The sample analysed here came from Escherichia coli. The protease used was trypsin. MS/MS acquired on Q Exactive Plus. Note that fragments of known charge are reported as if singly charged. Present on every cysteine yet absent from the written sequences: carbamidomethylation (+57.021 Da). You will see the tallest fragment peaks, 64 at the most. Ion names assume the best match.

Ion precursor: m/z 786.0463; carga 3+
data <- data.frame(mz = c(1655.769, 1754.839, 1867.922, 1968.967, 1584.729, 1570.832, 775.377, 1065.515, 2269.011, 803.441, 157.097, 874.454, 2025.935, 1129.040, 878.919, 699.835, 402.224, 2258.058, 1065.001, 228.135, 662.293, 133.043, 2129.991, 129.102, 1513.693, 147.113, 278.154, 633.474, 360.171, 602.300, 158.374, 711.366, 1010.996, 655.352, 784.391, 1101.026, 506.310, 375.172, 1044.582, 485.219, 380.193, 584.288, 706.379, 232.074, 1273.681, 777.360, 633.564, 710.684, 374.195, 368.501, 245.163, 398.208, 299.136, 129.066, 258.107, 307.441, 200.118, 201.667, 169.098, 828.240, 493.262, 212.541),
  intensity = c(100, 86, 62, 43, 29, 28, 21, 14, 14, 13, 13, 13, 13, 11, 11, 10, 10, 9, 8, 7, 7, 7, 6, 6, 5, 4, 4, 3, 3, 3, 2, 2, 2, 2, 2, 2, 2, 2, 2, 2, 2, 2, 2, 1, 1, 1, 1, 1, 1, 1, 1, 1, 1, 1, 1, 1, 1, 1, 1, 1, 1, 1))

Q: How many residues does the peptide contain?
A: It contains 22 residues.

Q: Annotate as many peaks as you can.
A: y1 +K = 147.113, y2 +M = 278.154, y12^2 = 699.835, y13 +D = 1513.693, y14 +A = 1584.729, y15 +A = 1655.769, y16 +V = 1754.839, y17 +L = 1867.922, y18 +T = 1968.967, y19^2 +C = 1065.001, y21^2 +GA = 1129.040, b2 +VG = 157.097, b3 +A = 228.135, b6 +CTL = 602.300, b6-18 = 584.288, a2 = 129.102, internal-GA = 129.066, internal-AC = 232.074, internal-AAD = 258.107, internal-CTL = 375.172, C(cam) immonium = 133.043

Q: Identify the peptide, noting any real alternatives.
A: VGACTLVAADSETVDRAFSQMK 0.99